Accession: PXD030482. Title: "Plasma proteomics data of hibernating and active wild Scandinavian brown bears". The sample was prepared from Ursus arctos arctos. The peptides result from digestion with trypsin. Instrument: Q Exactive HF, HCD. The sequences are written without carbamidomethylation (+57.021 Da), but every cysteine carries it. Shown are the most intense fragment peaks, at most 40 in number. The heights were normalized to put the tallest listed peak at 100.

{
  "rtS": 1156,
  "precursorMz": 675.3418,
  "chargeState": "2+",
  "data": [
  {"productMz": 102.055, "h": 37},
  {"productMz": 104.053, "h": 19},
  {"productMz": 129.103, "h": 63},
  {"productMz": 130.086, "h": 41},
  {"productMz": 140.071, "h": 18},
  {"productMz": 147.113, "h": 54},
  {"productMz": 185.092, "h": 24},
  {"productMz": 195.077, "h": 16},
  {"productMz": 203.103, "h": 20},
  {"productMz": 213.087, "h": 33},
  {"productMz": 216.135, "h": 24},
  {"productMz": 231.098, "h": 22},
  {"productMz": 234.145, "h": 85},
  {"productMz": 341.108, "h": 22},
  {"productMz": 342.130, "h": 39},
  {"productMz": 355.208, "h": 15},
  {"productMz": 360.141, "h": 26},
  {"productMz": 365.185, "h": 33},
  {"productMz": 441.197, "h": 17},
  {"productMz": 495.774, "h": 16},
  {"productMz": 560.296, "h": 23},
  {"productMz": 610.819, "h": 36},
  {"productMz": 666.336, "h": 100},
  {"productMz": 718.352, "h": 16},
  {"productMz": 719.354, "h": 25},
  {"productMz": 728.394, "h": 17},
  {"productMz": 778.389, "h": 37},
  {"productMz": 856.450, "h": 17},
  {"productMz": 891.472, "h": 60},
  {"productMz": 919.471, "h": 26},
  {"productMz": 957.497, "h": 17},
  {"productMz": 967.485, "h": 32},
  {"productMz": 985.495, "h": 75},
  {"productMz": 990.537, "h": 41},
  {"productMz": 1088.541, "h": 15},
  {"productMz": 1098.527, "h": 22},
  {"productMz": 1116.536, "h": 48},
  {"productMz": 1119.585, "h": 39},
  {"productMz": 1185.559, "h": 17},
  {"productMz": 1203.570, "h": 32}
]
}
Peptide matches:
- ETEVLRQEMSK | near certain, 99%
Mods: none
Formula: C55H96N16O21S
Theoretical neutral mass: 1348.6657 Da
Measured neutral mass: 1348.669 Da
Interpreted peaks: 102.055 = a1+; 104.053 = immonium M; 129.103 = y1-H2O+; 130.086 = y1-NH3+; 147.113 = y1+; 203.103 = a2+; 213.087 = b2-H2O+; 216.135 = y2-H2O+; 231.098 = b2+; 234.145 = y2+; 342.130 = b3-H2O+; 360.141 = b3+; 365.185 = y3+; 441.197 = b4-H2O+; 495.774 = y8++; 560.296 = y9++; 610.819 = y10++; 666.336 = precursor-H2O++; 728.394 = b6+; 778.389 = y6+; 856.450 = b7+; 891.472 = y7+; 957.497 = a8+; 967.485 = b8-H2O+; 985.495 = b8+; 990.537 = y8+; 1088.541 = a9+; 1098.527 = b9-H2O+; 1116.536 = b9+; 1119.585 = y9+; 1185.559 = b10-H2O+; 1203.570 = b10+